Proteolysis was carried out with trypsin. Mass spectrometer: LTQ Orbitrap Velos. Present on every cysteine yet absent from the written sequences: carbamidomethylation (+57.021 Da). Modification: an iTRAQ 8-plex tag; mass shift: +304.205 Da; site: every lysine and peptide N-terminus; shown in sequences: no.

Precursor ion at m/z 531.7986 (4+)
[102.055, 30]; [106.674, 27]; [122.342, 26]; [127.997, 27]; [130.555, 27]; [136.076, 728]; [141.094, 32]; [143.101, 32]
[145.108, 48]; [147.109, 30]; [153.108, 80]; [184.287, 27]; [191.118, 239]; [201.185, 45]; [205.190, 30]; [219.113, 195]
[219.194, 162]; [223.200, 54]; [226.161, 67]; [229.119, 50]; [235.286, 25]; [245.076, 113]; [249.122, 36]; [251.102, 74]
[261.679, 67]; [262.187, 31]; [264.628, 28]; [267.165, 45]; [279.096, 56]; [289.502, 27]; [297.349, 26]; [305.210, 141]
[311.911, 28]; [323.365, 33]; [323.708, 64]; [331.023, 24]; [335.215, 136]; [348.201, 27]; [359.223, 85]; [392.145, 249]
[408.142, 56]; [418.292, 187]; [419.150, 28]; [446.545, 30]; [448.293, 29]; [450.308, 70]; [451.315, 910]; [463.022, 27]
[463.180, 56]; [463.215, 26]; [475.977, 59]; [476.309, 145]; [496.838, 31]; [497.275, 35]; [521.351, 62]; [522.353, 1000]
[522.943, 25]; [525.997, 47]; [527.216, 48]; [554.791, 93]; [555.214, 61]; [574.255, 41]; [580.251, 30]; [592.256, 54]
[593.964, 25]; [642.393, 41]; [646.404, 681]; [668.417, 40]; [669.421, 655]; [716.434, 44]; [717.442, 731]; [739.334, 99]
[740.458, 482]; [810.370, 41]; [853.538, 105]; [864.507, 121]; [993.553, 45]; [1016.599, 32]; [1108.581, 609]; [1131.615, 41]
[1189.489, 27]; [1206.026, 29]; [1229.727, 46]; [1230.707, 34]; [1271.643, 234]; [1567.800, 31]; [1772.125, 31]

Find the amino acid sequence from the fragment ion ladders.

The precursor, m/z 531.7986 with charge state 4+, has neutral mass 2123.165 Da.

y ladder, read from the C-terminal end, beginning with water plus a proton (19.018):
y1 451.315: +432.297 = K(+304.21)
y2 522.353: +71.038 = A
y3 669.421: +147.068 = F
y4 740.458: +71.037 = A
y5 853.538: +113.080 = L/I
y6 1016.599: +163.061 = Y
y7 1131.615: +115.016 = D
From the final y ion to the whole peptide (MH+): 992.56 = residues left unassigned

b ions read from the N-terminal end; the starting point is a proton (1.007):
b1 418.292: +417.285 = L/I with the terminal +304.21
b3 646.404: +228.112 = maybe D + L/I, or E + V, or M + P; order not shown
b4 717.442: +71.038 = A
b5 864.507: +147.065 = F
b6 993.553: +129.046 = E
b7 1108.581: +115.028 = D
b8 1271.643: +163.062 = Y

Together the steps give L<gap 228.112>AFEDYLAFAK, with each open stretch written as its mass. Mass does not tell L from I, so L stands for either.

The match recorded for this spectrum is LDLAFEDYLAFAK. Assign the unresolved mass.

DL accounts for the 228.112 gap (calc. 228.111).
Total: 2123.176 Da calculated, 2123.165 Da from the precursor.

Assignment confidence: near certain, 99%
Marked peaks: 102.06 [Imm-E], 136.08 [Imm-Y], 191.12 [internal AF-CO], 219.11 [internal AF], 226.16 [y1^2+], 229.12 [internal DL], 245.08 [internal ED], 251.10 [internal DY-CO], 261.68 [y2^2+], 279.10 [internal DY], 305.21 [tag ion], 335.22 [y3^2+], 392.15 [internal FED], 418.29 [b1], 451.32 [y1], 463.18 [internal AFED], 463.22 [internal DYLA], 522.35 [y2], 646.40 [b3], 669.42 [y3], 717.44 [b4], 740.46 [y4], 853.54 [y5], 864.51 [b5], 993.55 [b6], 1016.60 [y6], 1108.58 [b7], 1131.62 [y7], 1271.64 [b8]